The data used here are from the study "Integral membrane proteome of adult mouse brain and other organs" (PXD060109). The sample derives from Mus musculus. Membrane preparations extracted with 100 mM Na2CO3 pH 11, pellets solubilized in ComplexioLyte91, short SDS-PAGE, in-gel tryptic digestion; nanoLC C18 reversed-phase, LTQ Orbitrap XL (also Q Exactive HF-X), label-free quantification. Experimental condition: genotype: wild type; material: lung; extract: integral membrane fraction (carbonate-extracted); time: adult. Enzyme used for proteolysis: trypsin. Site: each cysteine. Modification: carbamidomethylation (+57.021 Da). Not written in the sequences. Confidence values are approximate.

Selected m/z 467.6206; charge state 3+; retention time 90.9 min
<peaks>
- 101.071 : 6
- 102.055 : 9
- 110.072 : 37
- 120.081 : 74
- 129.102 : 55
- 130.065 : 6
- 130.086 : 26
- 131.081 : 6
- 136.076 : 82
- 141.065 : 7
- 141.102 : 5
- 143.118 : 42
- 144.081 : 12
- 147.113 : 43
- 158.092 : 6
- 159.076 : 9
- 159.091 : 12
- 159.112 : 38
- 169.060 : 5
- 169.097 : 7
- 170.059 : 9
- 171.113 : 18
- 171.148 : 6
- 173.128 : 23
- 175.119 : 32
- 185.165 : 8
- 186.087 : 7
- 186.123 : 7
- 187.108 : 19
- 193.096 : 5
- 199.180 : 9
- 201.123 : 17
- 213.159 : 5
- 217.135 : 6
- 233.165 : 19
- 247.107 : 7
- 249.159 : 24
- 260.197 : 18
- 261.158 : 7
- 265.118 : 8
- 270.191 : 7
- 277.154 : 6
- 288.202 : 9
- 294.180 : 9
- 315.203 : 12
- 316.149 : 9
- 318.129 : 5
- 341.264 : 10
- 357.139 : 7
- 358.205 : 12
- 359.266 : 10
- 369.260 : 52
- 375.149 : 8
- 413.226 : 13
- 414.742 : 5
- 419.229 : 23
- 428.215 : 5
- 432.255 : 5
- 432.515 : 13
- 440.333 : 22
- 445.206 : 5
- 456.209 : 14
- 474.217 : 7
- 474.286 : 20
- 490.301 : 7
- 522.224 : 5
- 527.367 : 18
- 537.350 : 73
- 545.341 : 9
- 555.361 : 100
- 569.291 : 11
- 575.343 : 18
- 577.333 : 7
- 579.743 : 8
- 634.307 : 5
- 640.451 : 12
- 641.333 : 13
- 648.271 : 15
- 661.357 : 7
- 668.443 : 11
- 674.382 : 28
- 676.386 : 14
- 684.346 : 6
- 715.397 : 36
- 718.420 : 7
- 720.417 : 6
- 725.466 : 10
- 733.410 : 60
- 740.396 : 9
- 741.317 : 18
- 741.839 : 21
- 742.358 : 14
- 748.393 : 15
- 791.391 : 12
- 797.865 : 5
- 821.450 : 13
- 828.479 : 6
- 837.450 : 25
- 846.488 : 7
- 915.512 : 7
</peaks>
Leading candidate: RLVVSLGTTDVLK
How sure: 0.99
Error: +0.1 ppm
Matched intensity: 39%
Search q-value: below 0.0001
Neutral mass: 1399.840 Da
Order taken from the database: R1-L2, V4-S5
Peak identities:
129.102  y1-H2O+
130.086  y1-NH3+
147.113  y1+
260.197  y2+
270.191  b2+
316.149  int TDV
318.129  int TTD
341.264  a3+
358.205  y7-H2O++
359.266  y3+
369.260  b3+
375.149  int GTTD
414.742  y8-H2O++
474.286  y4+
527.367  a5+
537.350  b5-H2O+
555.361  b5+
575.343  y5+
640.451  a6+
668.443  b6+
676.386  y6+
715.397  y7-H2O+
725.466  b7+
733.410  y7+
828.479  y8-H2O+
846.488  y8+
915.512  y9-H2O+
Likely also present: LFELTGVR [z=2] - y1+ 175.119, b2+ 261.158, y4+ 432.255, y5+ 545.341, b6+ 661.357, y6+ 674.382, y7+ 821.450